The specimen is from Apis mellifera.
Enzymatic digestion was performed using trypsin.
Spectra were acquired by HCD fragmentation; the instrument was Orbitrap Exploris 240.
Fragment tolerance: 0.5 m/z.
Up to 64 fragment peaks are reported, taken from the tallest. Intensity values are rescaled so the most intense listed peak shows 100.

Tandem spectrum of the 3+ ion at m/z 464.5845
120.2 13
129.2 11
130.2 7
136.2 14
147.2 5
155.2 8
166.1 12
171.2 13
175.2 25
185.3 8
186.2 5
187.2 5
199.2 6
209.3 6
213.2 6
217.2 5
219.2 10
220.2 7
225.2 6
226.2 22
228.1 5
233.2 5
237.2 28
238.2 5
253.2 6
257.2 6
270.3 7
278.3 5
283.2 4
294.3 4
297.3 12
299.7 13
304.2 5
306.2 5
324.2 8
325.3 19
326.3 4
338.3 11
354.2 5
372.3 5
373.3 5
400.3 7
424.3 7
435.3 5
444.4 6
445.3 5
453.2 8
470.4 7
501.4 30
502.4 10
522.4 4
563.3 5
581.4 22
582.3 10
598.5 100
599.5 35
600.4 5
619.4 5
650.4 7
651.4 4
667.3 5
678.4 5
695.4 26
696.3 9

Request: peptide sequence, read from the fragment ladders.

The 3+ precursor ion, m/z 464.5845, has neutral mass 1390.732 Da.

The y-ion series, read from the C-terminus, with a start of 19.018 (water plus a proton):
y1 175.2: +156.2 = R
y3 373.3: +198.1 = tentatively P + T, or V + V, order unknown
y4 444.4: +71.1 = A
y5 501.4: +57.0 = G
y6 598.5: +97.1 = P
Spacing between the final y ion and MH+: 793.2 = residues not identified by this step

b ladder (N-terminus first), start = proton (1.007):
b2 237.2: +236.2 = tentatively H + V, order unknown
b3 324.2: +87.0 = S
b4 453.2: +129.0 = E
b5 581.4: +128.2 = K/Q
b6 695.4: +114.0 = N

The complement of y 598.5 lies 98.8 from b 695.4: V

Together the steps give <gap 236.2>SE(K/Q)NVPGA<gap 198.1>R, with each open stretch written as its mass.

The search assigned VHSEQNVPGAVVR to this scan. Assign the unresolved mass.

VH weighs 236.127, for the gap of 236.2.
VV weighs 198.137, for the gap of 198.1.
Whole peptide: calculated 1390.732 Da, measured 1390.732.

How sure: near certain
Fragment matches:
y1	175.2
a2	209.3
b2-H2O	219.2
b2	237.2
y2-NH3	257.2
y6²⁺	299.7
b3-H2O	306.2
b3	324.2
y3	373.3
b4-H2O	435.3
y4	444.4
b4	453.2
y9²⁺	470.4
y5	501.4
y5 M+1	502.4
b5-H2O	563.3
b5	581.4
b5 M+1	582.3
y6	598.5
y6 M+1	599.5
b6	695.4
b6 M+1	696.3